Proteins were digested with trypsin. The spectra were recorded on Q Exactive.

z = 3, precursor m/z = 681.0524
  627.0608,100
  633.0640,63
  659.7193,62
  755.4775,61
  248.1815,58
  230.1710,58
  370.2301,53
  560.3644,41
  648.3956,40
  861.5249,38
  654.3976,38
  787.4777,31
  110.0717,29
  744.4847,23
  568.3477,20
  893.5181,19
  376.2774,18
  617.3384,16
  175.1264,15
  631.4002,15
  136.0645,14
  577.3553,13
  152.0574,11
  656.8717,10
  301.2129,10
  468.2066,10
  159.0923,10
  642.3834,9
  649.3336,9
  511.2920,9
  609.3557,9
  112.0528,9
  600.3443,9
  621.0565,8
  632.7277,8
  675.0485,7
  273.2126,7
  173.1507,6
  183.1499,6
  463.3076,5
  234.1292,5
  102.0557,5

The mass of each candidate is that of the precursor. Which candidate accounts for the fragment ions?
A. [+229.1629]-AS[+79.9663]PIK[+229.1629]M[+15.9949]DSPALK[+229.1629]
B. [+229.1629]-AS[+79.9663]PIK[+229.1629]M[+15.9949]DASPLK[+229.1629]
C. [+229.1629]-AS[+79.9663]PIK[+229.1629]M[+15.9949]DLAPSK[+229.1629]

C; [+229.1629]-AS[+79.9663]PIK[+229.1629]M[+15.9949]DLAPSK[+229.1629]. Count of matched b and y ions: 6 for A, 6 for B and 9 for C.

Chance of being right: 0.99
Assigned peaks: whole tag (230.1710) | a1 (273.2126) | b1 (301.2129) | b2-H3PO4 (370.2301) | y1 (376.2774) | y2 (463.3076) | b2 (468.2066) | y3 (560.3644) | b7-H3PO4 2+ (600.3443) | y4 (631.4002) | prec-H3PO4 3+ (648.3956) | b7 2+ (649.3336) | prec-CH4SO 3+ (659.7193) | prec-H2O 3+ (675.0485) | y5 (744.4847) | y10-CH4SO 2+ (755.4775) | y10 2+ (787.4777)